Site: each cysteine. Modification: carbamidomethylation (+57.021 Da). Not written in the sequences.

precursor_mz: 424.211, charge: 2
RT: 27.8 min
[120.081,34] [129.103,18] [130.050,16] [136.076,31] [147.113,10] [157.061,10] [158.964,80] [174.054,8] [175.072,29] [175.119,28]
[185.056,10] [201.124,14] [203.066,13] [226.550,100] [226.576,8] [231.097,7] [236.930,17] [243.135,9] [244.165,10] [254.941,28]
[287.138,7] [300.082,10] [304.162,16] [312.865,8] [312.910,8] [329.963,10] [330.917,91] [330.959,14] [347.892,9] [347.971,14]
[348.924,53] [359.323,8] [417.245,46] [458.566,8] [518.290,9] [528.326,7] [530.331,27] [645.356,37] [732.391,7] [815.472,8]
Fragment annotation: 175.072 a2 | 175.119 y1 | 185.056 b2-H2O | 203.066 b2 | 287.138 y2-NH3 | 300.082 b3-H2O | 304.162 y2 | 417.245 y3 | 530.331 y4 | 645.356 y5 | 732.391 y6
Top hit: DSDILER
Estimated confidence: 0.99
PTMs: none
Calculated monoisotopic mass: 846.4083 Da
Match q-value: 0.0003

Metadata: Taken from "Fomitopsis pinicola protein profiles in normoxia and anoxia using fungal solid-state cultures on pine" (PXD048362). Organism of origin: Fomitopsis pinicola. Enzyme: trypsin. Spectra from Orbitrap Exploris 480.